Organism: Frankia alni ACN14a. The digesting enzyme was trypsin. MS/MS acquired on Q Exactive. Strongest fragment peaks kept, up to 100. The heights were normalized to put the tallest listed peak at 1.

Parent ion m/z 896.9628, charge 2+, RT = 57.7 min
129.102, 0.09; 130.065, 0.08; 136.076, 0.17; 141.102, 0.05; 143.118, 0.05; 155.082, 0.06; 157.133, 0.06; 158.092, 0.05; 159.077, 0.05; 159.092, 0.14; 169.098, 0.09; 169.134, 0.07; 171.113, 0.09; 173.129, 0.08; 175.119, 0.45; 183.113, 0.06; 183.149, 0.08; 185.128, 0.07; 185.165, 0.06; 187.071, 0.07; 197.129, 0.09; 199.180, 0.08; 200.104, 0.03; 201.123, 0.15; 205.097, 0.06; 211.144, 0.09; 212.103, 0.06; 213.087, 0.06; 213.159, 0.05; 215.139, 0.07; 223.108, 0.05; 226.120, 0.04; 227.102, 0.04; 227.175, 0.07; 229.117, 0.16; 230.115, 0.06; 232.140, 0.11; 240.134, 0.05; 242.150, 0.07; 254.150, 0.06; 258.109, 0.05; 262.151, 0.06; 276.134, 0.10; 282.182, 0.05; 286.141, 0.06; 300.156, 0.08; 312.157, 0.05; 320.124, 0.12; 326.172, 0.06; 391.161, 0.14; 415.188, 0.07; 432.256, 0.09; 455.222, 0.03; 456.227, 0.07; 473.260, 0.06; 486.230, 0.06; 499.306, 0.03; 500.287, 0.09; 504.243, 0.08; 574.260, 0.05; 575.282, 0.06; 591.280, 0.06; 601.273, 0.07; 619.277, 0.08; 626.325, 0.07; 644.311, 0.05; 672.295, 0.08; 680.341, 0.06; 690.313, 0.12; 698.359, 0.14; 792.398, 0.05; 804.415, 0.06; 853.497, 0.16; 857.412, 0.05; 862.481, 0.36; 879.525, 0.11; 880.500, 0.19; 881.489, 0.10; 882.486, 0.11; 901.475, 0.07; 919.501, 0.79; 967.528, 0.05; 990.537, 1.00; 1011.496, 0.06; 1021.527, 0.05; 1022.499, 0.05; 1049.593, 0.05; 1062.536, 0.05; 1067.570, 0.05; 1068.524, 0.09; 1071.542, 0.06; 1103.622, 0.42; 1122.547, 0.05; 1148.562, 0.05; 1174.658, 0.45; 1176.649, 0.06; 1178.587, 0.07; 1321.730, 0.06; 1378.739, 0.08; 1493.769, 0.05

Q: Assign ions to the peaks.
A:
- 175.12: y1
- 232.14: y2
- 432.26: y4
- 862.48: y8
- 919.50: y9
- 990.54: y10
- 1103.62: y11
- 1174.66: y12
- 1321.73: y13
- 1378.74: y14
- 1493.77: y15
- 187.07: b2
- 300.16: b3
- 415.19: b4
- 619.28: b6
- 690.31: b7
- 158.09: y1-NH3
- 672.30: b7-H2O
- 159.08: a2
- 591.28: a6
- 155.08: int(GP)
- 157.13: int(AI-CO)
- 173.13: int(VT-CO)
- 183.11: int(VT-H2O)
- 185.13: int(AI)
- 201.12: int(VT)
- 205.10: int(GF)
- 226.12: int(AGP)
- 229.12: int(DL)
- 242.15: int(IAG)
- 276.13: int(GFA)
- 286.14: int(LDG)
- 320.12: int(DGF)
- 391.16: int(DGFA)

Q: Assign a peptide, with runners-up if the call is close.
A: ADLDGFAIAGPSFVTVGR
Conf.: near certain, 99%

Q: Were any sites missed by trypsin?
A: Count: 0.

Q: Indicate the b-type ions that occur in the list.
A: b2, b3, b4, b6 and b7.